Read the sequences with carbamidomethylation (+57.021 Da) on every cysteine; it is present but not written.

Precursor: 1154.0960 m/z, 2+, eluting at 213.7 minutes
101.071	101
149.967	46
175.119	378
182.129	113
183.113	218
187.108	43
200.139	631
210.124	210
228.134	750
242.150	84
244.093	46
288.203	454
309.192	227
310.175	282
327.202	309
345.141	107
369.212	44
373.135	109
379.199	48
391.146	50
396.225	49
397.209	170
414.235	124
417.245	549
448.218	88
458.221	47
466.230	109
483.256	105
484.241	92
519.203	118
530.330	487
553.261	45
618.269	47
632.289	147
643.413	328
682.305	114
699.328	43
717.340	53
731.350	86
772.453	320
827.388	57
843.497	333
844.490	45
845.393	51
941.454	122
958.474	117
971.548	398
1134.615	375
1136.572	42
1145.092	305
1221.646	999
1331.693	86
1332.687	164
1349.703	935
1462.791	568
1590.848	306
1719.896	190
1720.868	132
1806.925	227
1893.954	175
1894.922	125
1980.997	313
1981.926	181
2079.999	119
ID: QVVSSSEQLQSYQAEIIELR 0.99
Mods: none; Theoretical neutral mass: 2306.1754 Da; Error: +0.9 ppm; Backbone bonds with an ion: 18 of 19; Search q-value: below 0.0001; Precursor neutral mass: 2306.177 Da
Matched peaks: y1+ = 175.119; y2+ = 288.203; y3+ = 417.245; y4+ = 530.330; y5+ = 643.413; y6+ = 772.453; y7+ = 843.497; y8+ = 971.548; y9+ = 1134.615; y10+ = 1221.646; y11+ = 1349.703; y12+ = 1462.791; y13+ = 1590.848; y14+ = 1719.896; y15+ = 1806.925; y16+ = 1893.954; y17+ = 1980.997; b2+ = 228.134; b3+ = 327.202; b4+ = 414.235; b7+ = 717.340; b8+ = 845.393; b9+ = 958.474; y11-H2O+ = 1331.693; y11-NH3+ = 1332.687; b2-H2O+ = 210.124; b3-H2O+ = 309.192; b3-NH3+ = 310.175; b4-H2O+ = 396.225; b4-NH3+ = 397.209; b5-H2O+ = 483.256; b5-NH3+ = 484.241; b7-H2O+ = 699.328; b8-H2O+ = 827.388; b9-NH3+ = 941.454; a1+ = 101.071; a2+ = 200.139; parent-H2O++ = 1145.092; internal VS = 187.108; internal QL = 242.150; internal SEQ = 345.141; internal SSSE = 391.146; internal SEQL = 458.221

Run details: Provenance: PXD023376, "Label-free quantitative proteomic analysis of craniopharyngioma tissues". Sample origin: Homo sapiens. Label-free proteomic comparison of the two craniopharyngioma subtypes, adamantinomatous (ACP) and papillary (PCP), using frozen tumor tissue. Six ACP and six PCP tumors were each analysed by single-run LC-MS/MS to find subtype-associated protein changes. Recorded for this sample: material: tumor tissue; clinical group: adamantinomatous craniopharyngioma. enzyme=trypsin. Run on Q Exactive Plus, fragmented with HCD.